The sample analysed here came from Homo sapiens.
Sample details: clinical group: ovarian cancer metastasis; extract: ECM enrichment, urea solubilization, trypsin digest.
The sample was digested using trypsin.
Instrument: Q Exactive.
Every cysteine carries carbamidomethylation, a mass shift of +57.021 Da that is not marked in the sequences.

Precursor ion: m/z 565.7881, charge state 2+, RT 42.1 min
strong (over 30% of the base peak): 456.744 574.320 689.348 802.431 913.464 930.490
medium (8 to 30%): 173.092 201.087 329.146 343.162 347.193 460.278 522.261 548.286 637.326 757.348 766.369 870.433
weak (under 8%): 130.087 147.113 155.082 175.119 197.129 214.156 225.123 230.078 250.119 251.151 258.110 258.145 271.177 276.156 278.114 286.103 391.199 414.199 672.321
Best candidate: AEQLDNIAEK 99%
Modifications: none | Calculated mass: 1129.5615 Da | Precursor mass error: +0.1 ppm | Bond coverage: 8 of 9 | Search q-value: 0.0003 | Source protein: Collagen alpha-3(VI) chain (COL6A3, P12111) | Protein's organism: Homo sapiens | Residues whose order the peaks leave open: A1-E2
What each peak is:
147.113,y1
276.156,y2
347.193,y3
460.278,y4
574.320,y5
689.348,y6
802.431,y7
930.490,y8
201.087,b2
329.146,b3
130.087,y1-NH3
258.145,y2-H2O
672.321,y6-NH3
913.464,y8-NH3
456.744,y8-H2O^2+
766.369,b7-H2O
173.092,a2
230.078,int DN
258.110,int EQ
343.162,int LDN
414.199,int DNIA